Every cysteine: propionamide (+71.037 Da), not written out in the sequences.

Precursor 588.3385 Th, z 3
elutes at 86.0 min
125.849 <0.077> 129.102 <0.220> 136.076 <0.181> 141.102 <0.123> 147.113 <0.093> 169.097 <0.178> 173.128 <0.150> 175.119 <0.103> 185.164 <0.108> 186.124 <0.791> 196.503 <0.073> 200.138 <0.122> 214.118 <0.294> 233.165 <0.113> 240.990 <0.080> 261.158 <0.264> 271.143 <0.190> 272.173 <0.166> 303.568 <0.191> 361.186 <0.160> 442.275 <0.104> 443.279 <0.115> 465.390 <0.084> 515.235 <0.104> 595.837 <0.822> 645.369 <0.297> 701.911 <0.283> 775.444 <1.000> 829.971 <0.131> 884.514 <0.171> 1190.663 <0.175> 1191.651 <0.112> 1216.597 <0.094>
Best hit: NVFLVPLEYFLRPR
Certainty: probable
Modified residues: none
Error: +0.4 ppm
Intensity explained: 65%
Cleavages seen: 6 of 13
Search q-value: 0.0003
Source protein: Peroxisomal coenzyme A diphosphatase NUDT7 (NUDT7, A8E660)
Taxon: Bos taurus
Observed mass: 1761.994 Da
Ions assigned:
125.849 <0.077>[none] 129.102 <0.220>[none] 136.076 <0.181>[Y immonium] 141.102 <0.123>[none] 147.113 <0.093>[none] 169.097 <0.178>[none] 173.128 <0.150>[none] 175.119 <0.103>[y1] 185.164 <0.108>[none] 186.124 <0.791>[a2] 196.503 <0.073>[none] 200.138 <0.122>[none] 214.118 <0.294>[b2] 233.165 <0.113>[int(FL-CO)] 240.990 <0.080>[none] 261.158 <0.264>[int(FL)] 271.143 <0.190>[none] 272.173 <0.166>[y2] 303.568 <0.191>[none] 361.186 <0.160>[b3] 442.275 <0.104>[none] 443.279 <0.115>[none] 465.390 <0.084>[none] 515.235 <0.104>[none] 595.837 <0.822>[y9++] 645.369 <0.297>[y10++] 701.911 <0.283>[y11++] 775.444 <1.000>[y12++] 829.971 <0.131>[none] 884.514 <0.171>[none] 1190.663 <0.175>[y9] 1191.651 <0.112>[none] 1216.597 <0.094>[none]

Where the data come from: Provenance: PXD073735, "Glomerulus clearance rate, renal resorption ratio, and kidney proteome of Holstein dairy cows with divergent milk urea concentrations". Sample organism: Bos taurus. The sample was digested using trypsin. What were the spectra measured on? Q Exactive HF.